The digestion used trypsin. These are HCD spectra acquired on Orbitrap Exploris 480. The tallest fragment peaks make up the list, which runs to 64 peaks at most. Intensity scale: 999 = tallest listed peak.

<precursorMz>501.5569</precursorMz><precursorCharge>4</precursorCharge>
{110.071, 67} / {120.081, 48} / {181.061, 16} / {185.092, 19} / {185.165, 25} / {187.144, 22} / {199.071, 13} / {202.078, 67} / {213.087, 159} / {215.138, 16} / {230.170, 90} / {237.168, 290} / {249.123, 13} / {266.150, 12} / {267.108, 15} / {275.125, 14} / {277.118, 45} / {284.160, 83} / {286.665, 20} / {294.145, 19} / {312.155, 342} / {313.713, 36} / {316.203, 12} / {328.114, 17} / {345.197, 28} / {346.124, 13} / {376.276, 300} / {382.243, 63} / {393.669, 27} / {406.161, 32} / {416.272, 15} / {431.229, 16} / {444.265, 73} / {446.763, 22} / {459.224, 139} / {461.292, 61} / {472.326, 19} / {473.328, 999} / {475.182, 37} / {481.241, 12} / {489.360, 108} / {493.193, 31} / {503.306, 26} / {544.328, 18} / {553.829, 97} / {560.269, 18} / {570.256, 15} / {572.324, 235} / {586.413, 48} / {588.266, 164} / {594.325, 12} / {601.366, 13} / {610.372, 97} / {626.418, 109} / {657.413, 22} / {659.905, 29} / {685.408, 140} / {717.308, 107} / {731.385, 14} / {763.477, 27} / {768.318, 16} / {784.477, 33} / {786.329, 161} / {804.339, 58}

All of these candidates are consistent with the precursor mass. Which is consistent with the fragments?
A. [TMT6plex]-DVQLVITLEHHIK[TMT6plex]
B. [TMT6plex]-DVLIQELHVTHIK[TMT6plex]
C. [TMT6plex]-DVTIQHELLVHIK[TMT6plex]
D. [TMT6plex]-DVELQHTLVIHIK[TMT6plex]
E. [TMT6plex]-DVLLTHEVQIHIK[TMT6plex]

A fits best. The b and y ion matches total 16 for A, 6 for B, 6 for C, 6 for D and 6 for E.

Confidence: 99%
Ion assignments:
- 376.276: y1
- 572.324: b3
- 685.408: b4
- 626.418: y3
- 489.360: y2
- 553.829: y7^2
- 610.372: y8^2
- 230.170: cleaved tag
- 444.265: b2
- 110.071: immonium H
- 382.243: y4^2
- 313.713: y3^2
- 784.477: b5
- 659.905: y9^2
- 345.197: b1
- 763.477: y4
- 503.306: y6^2
- 657.413: a4
- 446.763: y5^2
- 544.328: a3
- 416.272: a2
- 601.366: y8-H2O^2
- 481.241: int TLEH